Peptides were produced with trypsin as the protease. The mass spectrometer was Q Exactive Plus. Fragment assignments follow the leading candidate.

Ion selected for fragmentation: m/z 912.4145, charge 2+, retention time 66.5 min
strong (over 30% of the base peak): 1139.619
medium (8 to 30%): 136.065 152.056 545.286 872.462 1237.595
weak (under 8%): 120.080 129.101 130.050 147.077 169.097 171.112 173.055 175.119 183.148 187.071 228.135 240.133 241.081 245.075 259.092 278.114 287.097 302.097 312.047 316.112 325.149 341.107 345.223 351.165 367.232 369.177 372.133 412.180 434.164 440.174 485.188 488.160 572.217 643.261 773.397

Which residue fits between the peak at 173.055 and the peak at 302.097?
It works out to 129.042, which fits glutamate (E) (residue mass 129.043).

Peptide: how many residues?
17 residues long.

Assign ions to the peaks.
175.119 -> y1 +R, 345.223 -> y3 +GL, 643.261 -> y5 +MS(ph), 1237.595 -> y11, 173.055 -> b2 +GD, 302.097 -> b3 +E, 488.160 -> b5 +EG, 545.286 -> y5-H3PO4, 773.397 -> y7-H3PO4, 872.462 -> y8-H3PO4, 1139.619 -> y11-H3PO4, 169.097 -> internal PA, 171.112 -> internal AV, 187.071 -> internal EG, 241.081 -> internal EE-H2O, 245.075 -> internal DE, 259.092 -> internal EE, 316.112 -> internal EEG, 367.232 -> internal VPAV

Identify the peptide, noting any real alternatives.
- GDEEGVPAVVIDMS(ph)GLR: firm, 99%

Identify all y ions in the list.
y1, y3, y5 and y11.